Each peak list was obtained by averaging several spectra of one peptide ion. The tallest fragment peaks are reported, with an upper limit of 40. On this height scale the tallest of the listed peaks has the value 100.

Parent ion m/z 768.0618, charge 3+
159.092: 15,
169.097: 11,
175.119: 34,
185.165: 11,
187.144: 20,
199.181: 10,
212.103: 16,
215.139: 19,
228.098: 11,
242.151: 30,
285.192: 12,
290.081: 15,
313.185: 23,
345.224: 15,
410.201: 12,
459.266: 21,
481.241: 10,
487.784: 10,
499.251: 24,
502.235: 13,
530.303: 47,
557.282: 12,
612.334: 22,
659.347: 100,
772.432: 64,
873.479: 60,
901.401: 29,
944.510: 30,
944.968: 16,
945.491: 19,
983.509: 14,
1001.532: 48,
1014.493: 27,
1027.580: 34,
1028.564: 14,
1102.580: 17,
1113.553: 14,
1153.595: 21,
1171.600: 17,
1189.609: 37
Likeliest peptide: AGLADAIC[Propionamide]DLVSTGATLEANGLR
Conf.: confident
Could also be: none found
Modifications: propionamide on C8; Elemental formula: C96H164N28O35S; Share of listed intensity explained: 79%; Protein's organism: Escherichia coli; Stretches of unproven order: A1-L3, D5-A6, C8-D9, G21-L22
Annotated peaks: 175.119 [y1], 187.144 [TL-CO internal], 215.139 [TL internal], 242.151 [b3], 285.192 [a4], 290.081 [C[Propionamide]D internal], 313.185 [b4], 345.224 [y3], 410.201 [b5-H2O], 459.266 [y4], 481.241 [b6-H2O], 499.251 [b6], 502.235 [C[Propionamide]DLV internal], 530.303 [y5], 612.334 [b7], 659.347 [y6], 772.432 [y7], 873.479 [y8], 901.401 [b9], 944.510 [y9], 983.509 [y10-H2O], 1001.532 [y10], 1014.493 [b10], 1102.580 [y11], 1113.553 [b11], 1171.600 [y12-H2O], 1189.609 [y12]

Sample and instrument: The sample was obtained from Escherichia coli. Tandem mass spectra were obtained by HCD.